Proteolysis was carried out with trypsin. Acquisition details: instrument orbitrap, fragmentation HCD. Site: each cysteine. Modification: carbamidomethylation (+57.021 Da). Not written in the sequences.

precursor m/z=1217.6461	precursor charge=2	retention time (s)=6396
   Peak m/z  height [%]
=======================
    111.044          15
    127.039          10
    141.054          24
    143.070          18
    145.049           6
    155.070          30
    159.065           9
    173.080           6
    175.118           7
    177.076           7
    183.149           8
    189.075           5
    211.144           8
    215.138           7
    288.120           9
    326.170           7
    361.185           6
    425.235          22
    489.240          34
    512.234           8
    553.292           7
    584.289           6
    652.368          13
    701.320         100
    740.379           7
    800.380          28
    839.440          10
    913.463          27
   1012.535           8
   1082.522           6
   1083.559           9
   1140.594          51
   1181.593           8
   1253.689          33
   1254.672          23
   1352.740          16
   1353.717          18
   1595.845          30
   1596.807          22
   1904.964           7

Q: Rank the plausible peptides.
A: ELTADPLVDQVIGAVIVPDQGER
Reliability: 99%

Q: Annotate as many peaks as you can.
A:
175.118	y1
183.149	internal-PL-CO
211.144	internal-PL
215.138	a2
288.120	internal-TAD
326.170	b3-H2O
361.185	y3
425.235	internal-DPLV
489.240	y4
512.234	b5-H2O
553.292	internal-PLVDQ
701.320	y6
740.379	b7
800.380	y7
839.440	b8
913.463	y8
1012.535	y9
1082.522	b10
1083.559	y10
1140.594	y11
1181.593	b11
1253.689	y12
1352.740	y13
1595.845	y15

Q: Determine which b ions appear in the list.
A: b7, b8, b10 and b11.